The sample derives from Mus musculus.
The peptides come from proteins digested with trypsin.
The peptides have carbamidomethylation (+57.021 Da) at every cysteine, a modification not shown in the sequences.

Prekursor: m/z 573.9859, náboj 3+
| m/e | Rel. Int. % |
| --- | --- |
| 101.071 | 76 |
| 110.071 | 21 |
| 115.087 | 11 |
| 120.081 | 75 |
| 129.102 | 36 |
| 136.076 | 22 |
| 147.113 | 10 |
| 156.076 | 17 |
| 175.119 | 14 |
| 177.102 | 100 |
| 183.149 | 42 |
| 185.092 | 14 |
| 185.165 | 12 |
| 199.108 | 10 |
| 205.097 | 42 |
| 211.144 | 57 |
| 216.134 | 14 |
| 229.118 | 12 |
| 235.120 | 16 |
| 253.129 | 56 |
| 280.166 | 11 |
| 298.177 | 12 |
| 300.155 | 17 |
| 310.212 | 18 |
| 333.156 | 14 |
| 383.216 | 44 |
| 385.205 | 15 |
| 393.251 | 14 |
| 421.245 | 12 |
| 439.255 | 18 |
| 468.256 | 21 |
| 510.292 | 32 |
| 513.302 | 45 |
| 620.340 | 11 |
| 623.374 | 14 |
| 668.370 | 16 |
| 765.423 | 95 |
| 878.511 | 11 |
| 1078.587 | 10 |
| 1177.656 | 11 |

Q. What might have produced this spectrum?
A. GFQPLVEALPSISKPH (near certain)

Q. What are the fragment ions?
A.
y1: 156.076
y2: 253.129
y4: 468.256
y6: 668.370
y7: 765.423
y7 2+: 383.216
y8: 878.511
y10: 1078.587
y11: 1177.656
b2: 205.097
b3: 333.156
y2-H2O: 235.120
a2: 177.102
int PL-CO: 183.149
int PS: 185.092
int PL: 211.144
int SK: 216.134
int VE: 229.118
int LPS-H2O: 280.166
int LPS: 298.177
int VEA: 300.155
int PLV: 310.212
int PSIS: 385.205
int PLVE: 439.255
int PLVEA: 510.292
int PSISK: 513.302
int PLVEAL: 623.374
imm Q: 101.071
imm H: 110.071
imm F: 120.081

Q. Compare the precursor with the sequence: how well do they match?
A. Since the calculated m/z is 573.9858, the error works out to +0.2 ppm.

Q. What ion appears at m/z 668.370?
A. What appears at m/z 668.370 is y6, namely the last 6 residues (SISKPH), charge 1+.

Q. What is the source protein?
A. Carbonic anhydrase 4 (Ca4, Q64444), residues 172 to 187 (shared; other genes: 1).

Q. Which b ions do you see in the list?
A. b2 and b3.